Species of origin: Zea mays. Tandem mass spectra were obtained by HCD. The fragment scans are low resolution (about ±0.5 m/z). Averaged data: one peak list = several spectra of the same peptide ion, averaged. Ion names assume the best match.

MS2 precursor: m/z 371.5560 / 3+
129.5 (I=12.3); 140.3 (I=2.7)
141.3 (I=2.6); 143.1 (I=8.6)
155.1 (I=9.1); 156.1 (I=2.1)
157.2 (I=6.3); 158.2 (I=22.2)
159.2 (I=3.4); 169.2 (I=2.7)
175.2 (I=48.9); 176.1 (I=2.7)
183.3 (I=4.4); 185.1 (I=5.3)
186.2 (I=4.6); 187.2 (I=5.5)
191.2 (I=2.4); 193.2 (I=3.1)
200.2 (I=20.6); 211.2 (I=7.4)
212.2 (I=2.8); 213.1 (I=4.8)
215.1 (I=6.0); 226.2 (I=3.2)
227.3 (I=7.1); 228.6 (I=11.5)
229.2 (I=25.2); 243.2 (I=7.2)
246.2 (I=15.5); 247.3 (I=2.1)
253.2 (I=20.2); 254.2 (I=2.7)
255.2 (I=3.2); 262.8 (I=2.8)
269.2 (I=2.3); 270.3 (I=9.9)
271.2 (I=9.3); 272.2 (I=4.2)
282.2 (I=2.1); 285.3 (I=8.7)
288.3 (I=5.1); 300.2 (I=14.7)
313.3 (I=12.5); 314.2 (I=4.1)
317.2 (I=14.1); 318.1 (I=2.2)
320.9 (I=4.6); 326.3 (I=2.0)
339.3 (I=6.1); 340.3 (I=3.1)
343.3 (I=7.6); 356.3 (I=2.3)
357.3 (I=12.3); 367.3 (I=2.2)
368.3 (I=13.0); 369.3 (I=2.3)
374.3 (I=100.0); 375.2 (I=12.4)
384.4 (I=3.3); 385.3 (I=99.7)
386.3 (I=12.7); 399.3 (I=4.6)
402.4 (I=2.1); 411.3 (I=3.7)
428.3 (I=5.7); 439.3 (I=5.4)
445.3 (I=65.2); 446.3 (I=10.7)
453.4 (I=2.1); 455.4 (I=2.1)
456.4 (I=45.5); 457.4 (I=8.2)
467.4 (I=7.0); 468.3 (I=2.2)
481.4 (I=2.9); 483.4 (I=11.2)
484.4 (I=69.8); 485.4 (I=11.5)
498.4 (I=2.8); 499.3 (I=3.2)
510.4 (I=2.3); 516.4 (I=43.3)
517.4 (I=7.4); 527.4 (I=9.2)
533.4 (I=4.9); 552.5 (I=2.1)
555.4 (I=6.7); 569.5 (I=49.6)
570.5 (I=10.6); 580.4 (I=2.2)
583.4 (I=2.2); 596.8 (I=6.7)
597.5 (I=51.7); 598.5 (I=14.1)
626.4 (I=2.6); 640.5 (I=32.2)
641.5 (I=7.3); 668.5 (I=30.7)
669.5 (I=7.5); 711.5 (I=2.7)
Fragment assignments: 175.2 [y1 +R], 246.2 [y2 +A], 317.2 [y3 +A], 374.3 [y4 +G], 445.3 [y5 +A], 516.4 [y6 +A], 270.3 [b2 +IR], 385.3 [b3 +D], 484.4 [b4 +V], 597.5 [b5 +L], 668.5 [b6 +A], 158.2 [y1-NH3], 229.2 [y2-NH3], 253.2 [b2-NH3], 367.3 [b3-H2O], 368.3 [b3-NH3], 357.3 [a3 or y4-NH3], 369.3 [b3-NH3 isotope], 375.2 [y4 isotope], 386.3 [b3 isotope], 446.3 [y5 isotope], 485.4 [b4 isotope], 517.4 [y6 isotope], 598.5 [b5 isotope], 669.5 [b6 isotope]
Likeliest peptide: IRDVLAAGAAR
Confidence: firm
Runners-up: none found
Modifications: none
Elemental formula: C47H85N17O14
Backbone bonds with an ion: 9 of 10